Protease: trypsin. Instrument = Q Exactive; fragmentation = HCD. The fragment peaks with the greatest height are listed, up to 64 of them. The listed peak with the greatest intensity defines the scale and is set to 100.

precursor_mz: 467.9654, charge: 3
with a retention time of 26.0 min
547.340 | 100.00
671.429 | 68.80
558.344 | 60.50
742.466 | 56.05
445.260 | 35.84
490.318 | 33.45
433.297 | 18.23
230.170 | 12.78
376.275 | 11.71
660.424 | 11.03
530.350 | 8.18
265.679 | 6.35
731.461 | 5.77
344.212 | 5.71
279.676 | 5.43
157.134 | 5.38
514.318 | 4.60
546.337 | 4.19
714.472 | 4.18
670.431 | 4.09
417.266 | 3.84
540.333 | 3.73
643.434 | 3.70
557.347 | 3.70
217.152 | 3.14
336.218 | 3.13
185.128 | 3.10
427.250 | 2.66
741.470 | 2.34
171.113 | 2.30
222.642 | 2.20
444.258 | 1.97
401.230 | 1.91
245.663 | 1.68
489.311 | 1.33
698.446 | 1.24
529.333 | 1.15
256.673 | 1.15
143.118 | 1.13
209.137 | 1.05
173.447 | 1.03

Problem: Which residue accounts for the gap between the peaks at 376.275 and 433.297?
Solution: Gap 57.022: glycine (G), residue mass 57.021.

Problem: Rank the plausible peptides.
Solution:
  [+229.1629]-NTILALGGGK[+229.1629]: secure

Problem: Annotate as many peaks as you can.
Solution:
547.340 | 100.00 y4+
671.429 | 68.80 b4+
558.344 | 60.50 b3+
742.466 | 56.05 b5+
445.260 | 35.84 b2+
490.318 | 33.45 y3+
433.297 | 18.23 y2+
230.170 | 12.78 tag ion
376.275 | 11.71 y1+
660.424 | 11.03 y5+
530.350 | 8.18 a3+
265.679 | 6.35 none
731.461 | 5.77 y6+
344.212 | 5.71 b1+
279.676 | 5.43 none
157.134 | 5.38 int LA-CO
514.318 | 4.60 none
546.337 | 4.19 none
714.472 | 4.18 a5+
670.431 | 4.09 none
417.266 | 3.84 a2+
540.333 | 3.73 b3-H2O+
643.434 | 3.70 a4+
557.347 | 3.70 none
217.152 | 3.14 y2++
336.218 | 3.13 none
185.128 | 3.10 int LA
427.250 | 2.66 b2-H2O+
741.470 | 2.34 none
171.113 | 2.30 int LG
222.642 | 2.20 none
444.258 | 1.97 none
401.230 | 1.91 none
245.663 | 1.68 y3++
489.311 | 1.33 none
698.446 | 1.24 none
529.333 | 1.15 y4-H2O+
256.673 | 1.15 none
143.118 | 1.13 int LG-CO
209.137 | 1.05 none
173.447 | 1.03 none

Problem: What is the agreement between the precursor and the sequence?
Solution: -0.9 ppm, based on a calculated m/z of 467.9658.